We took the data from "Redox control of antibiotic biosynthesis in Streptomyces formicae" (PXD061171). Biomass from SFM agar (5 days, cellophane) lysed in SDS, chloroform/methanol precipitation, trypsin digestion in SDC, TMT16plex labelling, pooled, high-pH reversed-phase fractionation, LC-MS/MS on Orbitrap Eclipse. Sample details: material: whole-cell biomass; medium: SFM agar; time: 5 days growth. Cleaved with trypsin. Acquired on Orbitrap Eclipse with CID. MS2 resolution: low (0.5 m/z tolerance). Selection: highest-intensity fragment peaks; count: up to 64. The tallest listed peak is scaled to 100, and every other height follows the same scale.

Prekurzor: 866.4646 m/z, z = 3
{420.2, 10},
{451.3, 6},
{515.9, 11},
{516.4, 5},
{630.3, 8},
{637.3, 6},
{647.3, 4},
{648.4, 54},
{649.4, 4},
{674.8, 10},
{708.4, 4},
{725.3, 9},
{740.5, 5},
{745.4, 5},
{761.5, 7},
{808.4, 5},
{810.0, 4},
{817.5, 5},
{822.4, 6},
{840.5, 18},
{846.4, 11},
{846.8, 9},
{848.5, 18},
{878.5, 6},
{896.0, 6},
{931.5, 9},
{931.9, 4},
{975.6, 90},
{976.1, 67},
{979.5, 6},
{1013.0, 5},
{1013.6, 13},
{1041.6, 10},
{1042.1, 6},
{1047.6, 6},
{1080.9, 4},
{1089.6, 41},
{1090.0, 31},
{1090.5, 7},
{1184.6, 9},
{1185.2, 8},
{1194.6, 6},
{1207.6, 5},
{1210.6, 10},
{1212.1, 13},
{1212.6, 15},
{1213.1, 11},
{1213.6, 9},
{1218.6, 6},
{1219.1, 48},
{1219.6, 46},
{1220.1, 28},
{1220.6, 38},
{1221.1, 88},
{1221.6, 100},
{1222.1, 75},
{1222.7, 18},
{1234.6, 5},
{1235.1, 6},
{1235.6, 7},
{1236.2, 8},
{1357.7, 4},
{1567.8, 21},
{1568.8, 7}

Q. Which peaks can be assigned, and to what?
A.
- 878.5: y8
- 979.5: y9
- 1194.6: y11
- 1357.7: y12
- 1567.8: y14
- 975.6: y17++
- 1089.6: y19++
- 420.2: b1
- 648.4: b3
- 761.5: b4
- 515.9: b6++
- 810.0: b11++
- 896.0: b13++
- 931.5: b14++
- 1013.0: b15++
- 1041.6: b16++
- 1212.1: b19++
- 630.3: b3-H2O
- 649.4: b3 13C
- 1568.8: y14 13C

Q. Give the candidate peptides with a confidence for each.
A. [TMTpro]-DLDLLRPIYSQTAAYGHFGR (firm)

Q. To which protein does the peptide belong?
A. S-adenosylmethionine synthase (metK, A0A291Q450), residues 361 to 380.

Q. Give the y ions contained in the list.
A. y8, y9, y11, y12, y14, y17 and y19.